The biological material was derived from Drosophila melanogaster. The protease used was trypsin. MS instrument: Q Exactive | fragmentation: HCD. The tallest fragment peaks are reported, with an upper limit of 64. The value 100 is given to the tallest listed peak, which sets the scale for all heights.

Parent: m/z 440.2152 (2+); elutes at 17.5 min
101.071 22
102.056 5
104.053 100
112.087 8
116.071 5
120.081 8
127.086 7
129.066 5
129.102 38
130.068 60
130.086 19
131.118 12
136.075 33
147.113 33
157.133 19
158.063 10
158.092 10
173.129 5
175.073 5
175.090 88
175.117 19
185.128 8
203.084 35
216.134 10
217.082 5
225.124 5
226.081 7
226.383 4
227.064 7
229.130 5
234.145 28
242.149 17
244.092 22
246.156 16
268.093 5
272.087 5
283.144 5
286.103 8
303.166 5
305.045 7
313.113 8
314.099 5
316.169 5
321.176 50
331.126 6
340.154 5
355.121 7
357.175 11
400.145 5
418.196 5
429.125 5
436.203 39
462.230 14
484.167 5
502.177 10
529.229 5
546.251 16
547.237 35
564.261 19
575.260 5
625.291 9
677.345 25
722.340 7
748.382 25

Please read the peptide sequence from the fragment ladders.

The uncharged mass of the precursor at m/z 440.2152 (2+) is 878.416 Da.

y series, read from the C-terminus, beginning at water plus a proton (19.018):
y1 147.113: +128.095 = K
y2 234.145: +87.032 = S
y3 321.176: +87.031 = S
y4 436.203: +115.027 = D
y5 564.261: +128.058 = Q
y6 677.345: +113.084 = L/I
y7 748.382: +71.037 = A
Step from the final y ion to the whole peptide (MH+): 131.04 = M

Start at 1.007 (a proton) and follow the b series from the N-terminus:
b2 203.084: +202.077 = a gap, perhaps A + M, or D + S, or T + T
b3 316.169: +113.085 = L/I

The assignment is MALQDSSK, and calculation gives its mass as 878.417 Da. The steps do not tell L from I, so the letters chosen there are not shown by the ladders.

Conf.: high
Fragment assignments:
ion	m/z
y1+ +K	147.11
y2+ +S	234.15
y3+ +S	321.18
y4+ +D	436.20
y5+ +Q	564.26
y6+ +L	677.35
y7+ +A	748.38
b2+ +MA	203.08
b3+ +L	316.17
y1-H2O+	129.10
y1-NH3+	130.09
y2-H2O+	216.13
y3-H2O+	303.17
y4-H2O+	418.20
y5-H2O+	546.25
y5-NH3+	547.24
a2+	175.09
int. AL-CO	157.13
int. SS	175.07
int. AL	185.13
int. LQ	242.15
int. QD	244.09
int. QDS-H2O	313.11
int. QDS	331.13
int. LQD	357.18
immonium Q	101.07
immonium M	104.05